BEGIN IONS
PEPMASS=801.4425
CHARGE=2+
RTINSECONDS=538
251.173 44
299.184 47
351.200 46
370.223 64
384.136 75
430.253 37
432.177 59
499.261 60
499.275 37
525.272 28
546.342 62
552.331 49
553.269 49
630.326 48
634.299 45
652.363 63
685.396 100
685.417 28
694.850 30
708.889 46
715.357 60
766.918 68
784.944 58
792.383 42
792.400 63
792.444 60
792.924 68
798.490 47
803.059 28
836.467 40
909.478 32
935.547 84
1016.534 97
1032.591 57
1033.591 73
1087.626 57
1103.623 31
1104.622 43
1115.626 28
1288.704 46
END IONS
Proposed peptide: [Carbamidomethyl]-LQAEAPHIVVGTPGR
Match confidence: weak, 55%
Also possible: something unlisted [weak, 45%]
Fragment annotation:
b4	499.26
int(PHIVV)	546.34
y11^2	552.33
b5-NH3	553.27
y13^2	652.36
y7	685.40
precursor-H2O^2	792.44
precursor-NH3^2	792.92
y8	798.49
y9	935.55
b9	1016.53
y10	1032.59
y10 M+1	1033.59
a10	1087.63
y11	1103.62
b10	1115.63

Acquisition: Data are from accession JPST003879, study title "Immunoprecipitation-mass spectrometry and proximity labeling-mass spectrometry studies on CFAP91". Taxon: Mus musculus. Conditions of this sample: method: nanoLC-MS/MS, timsTOF Pro. Protease used: trypsin.